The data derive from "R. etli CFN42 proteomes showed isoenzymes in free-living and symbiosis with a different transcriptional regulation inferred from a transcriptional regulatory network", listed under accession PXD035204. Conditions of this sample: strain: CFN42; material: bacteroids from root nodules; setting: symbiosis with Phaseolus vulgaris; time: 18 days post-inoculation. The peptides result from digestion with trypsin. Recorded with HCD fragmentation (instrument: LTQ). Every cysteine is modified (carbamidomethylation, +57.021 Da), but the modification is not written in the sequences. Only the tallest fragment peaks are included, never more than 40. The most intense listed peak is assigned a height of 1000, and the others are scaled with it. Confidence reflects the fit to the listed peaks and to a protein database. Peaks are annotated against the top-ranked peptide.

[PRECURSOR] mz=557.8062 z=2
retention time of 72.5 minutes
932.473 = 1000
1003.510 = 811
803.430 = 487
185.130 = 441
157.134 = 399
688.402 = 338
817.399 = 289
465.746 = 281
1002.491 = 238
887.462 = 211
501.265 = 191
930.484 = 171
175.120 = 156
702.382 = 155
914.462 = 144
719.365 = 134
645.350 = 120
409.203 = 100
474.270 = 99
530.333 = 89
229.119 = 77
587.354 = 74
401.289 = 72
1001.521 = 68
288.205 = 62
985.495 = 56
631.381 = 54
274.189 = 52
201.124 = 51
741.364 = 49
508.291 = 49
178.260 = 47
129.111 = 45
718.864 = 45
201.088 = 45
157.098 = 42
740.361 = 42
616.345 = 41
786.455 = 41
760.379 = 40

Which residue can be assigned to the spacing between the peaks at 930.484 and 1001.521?
The peaks are 71.037 apart, matching alanine (A) with residue mass 71.037.

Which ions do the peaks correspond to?
157.134 -> a2 | 175.120 -> y1 | 185.130 -> b2 | 274.189 -> y2 | 409.203 -> y7^2 | 465.746 -> y8^2 | 501.265 -> y9^2 | 508.291 -> y4 | 645.350 -> y5 | 760.379 -> y6 | 817.399 -> y7 | 930.484 -> y8 | 1001.521 -> y9

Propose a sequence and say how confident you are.
* IAIGDHSFVR (99%)
Another precursor seems to contribute: IAEDGTEIIR, charge 2, m/z 558.80; its peaks: 288.205 -> y2 | 401.289 -> y3 | 530.333 -> y4 | 631.381 -> y5 | 688.402 -> y6 | 803.430 -> y7 | 932.473 -> y8 | 1003.510 -> y9